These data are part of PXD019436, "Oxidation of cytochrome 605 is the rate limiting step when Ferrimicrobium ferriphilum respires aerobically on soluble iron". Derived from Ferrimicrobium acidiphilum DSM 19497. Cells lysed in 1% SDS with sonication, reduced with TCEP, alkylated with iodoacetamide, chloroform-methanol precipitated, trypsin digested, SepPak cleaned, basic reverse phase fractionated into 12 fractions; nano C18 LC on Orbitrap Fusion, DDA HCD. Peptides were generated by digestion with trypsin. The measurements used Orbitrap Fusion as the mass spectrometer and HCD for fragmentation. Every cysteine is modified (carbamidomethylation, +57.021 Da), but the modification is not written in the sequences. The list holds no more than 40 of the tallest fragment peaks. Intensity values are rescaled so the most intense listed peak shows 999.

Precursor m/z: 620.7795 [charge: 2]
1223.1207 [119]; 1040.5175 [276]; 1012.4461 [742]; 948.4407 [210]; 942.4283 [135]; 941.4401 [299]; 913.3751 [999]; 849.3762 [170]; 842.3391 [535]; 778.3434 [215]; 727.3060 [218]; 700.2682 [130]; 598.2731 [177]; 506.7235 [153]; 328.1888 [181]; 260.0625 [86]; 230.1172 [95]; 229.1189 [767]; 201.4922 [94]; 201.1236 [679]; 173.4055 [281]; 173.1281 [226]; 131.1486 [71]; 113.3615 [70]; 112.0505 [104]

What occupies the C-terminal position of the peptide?
Arginine, written R.

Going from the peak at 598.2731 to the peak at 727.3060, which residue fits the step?
The gap equals 129.0329 and corresponds to glutamate (E), which has a residue mass of 129.0426.

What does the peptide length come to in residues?
Length: 10 residues.

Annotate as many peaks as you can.
598.27 y4, 727.31 y5 +E, 842.34 y6 +D, 913.38 y7 +A, 1012.45 y8 +V, 506.72 y8²⁺, 229.12 b2 +VE, 328.19 b3 +V, 778.34 y6-CH4SO, 849.38 y7-CH4SO, 948.44 y8-CH4SO, 201.12 a2

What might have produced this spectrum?
  VEVADEEM[Oxidation]FR	99%

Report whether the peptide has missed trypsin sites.
No missed sites.

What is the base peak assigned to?
Ion y7 is the peak at m/z 913.3751: the last 7 residues (ADEEMFR), charge 1+.